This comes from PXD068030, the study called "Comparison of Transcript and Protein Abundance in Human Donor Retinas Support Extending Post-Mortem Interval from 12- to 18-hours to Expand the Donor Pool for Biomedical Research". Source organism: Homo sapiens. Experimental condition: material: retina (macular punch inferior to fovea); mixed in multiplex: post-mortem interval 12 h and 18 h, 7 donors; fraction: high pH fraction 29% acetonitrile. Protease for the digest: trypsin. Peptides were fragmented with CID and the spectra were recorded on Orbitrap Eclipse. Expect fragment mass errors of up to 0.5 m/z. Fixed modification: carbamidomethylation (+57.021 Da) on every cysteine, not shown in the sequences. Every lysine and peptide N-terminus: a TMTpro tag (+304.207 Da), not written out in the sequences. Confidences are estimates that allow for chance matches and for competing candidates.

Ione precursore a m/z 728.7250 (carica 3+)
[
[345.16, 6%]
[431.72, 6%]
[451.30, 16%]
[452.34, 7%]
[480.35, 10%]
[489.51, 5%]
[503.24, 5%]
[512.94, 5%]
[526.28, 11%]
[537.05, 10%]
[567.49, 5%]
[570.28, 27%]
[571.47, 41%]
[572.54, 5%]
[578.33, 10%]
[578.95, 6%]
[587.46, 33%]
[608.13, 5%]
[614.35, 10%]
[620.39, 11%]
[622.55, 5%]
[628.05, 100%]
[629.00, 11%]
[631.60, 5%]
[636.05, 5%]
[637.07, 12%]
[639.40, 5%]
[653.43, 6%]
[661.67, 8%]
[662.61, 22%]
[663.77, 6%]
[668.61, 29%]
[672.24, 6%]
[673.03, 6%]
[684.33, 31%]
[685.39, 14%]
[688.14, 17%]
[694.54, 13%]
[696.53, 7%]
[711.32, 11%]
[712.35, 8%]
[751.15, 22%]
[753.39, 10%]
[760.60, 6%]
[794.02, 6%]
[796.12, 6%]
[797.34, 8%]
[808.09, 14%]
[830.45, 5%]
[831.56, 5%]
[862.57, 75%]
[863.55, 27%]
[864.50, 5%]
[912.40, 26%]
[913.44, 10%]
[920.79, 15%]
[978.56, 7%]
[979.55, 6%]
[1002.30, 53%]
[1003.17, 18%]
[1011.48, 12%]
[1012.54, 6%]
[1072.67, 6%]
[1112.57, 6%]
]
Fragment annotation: y(2) +YY 345.16 | y(4) +PQ 570.28 | y(5) +N 684.33 | y(6) +L 797.34 | y(7) +D 912.40 | y(8) +V 1011.48 | y(9) +T 1112.57 | b(3) +IAM 620.39 | b(5) +LE 862.57 | b(6)^2+ +P 480.35 | b(7) +L 1072.67 | b(8)^2+ +T 587.46 | b(9)^2+ +V 637.07 | b(10)^2+ +D 694.54 | b(11)^2+ +L 751.15 | b(12)^2+ +N 808.09 | b(14)^2+ +PQ 920.79 | b(15)^2+ +Y 1002.30 | b(8)-18^2+ 578.33 | b(9)-18^2+ 628.05 | y(5) isotope 685.39 | b(5) isotope 863.55 | y(7) isotope 913.44 | y(8) isotope 1012.54
Interpretation: IAMLEPLTVDLNPQYY
Probability correct: 99%
Other contenders: none found
Elemental formula: C95[13C]7H159N19[15N]2O29S | Error: +1.0 ppm | Explained intensity: 60% | Backbone bonds with an ion: 11 of 15 | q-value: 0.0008 | Protein's organism: Homo sapiens